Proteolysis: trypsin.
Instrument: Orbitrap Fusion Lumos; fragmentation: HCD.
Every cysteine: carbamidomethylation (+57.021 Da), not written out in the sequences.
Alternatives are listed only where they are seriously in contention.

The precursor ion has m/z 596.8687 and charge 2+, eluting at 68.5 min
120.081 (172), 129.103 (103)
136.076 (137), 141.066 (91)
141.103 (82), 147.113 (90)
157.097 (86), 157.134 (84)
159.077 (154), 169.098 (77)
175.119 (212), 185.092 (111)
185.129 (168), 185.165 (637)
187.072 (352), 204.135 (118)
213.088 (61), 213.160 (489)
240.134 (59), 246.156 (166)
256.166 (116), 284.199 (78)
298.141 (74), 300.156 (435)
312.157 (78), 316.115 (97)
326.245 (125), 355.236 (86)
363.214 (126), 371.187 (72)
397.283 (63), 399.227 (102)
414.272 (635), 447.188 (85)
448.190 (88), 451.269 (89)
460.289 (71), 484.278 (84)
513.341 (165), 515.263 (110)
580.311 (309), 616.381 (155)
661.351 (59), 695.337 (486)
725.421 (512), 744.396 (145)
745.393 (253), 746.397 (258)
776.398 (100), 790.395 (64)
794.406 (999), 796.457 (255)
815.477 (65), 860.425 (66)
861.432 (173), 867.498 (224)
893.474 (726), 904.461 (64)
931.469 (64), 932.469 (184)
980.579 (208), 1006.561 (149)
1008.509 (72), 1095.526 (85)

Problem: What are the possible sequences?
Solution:
#1 LVLAAPDVPIGK, probability 99%

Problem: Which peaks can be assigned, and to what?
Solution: {"129.103": "y1-H2O", "147.113": "y1", "185.165": "a2", "204.135": "y2", "213.160": "b2", "240.134": "internal AAP", "256.166": "internal LAA", "284.199": "internal VLA", "312.157": "internal PDV", "326.245": "b3", "355.236": "internal VLAA", "363.214": "y7^2+", "397.283": "b4", "414.272": "y4", "513.341": "y5", "725.421": "y7", "796.457": "y8", "867.498": "y9", "980.579": "y10"}
Further peaks fit a co-eluting peptide: GEIVVDEYLR, 2+, precursor 596.81. Ions: y1 175.119, b2 187.072, b3 300.156, b4 399.227, y3 451.269, y4 580.311, y5 695.337, y6 794.406, y7 893.474, y8 1006.561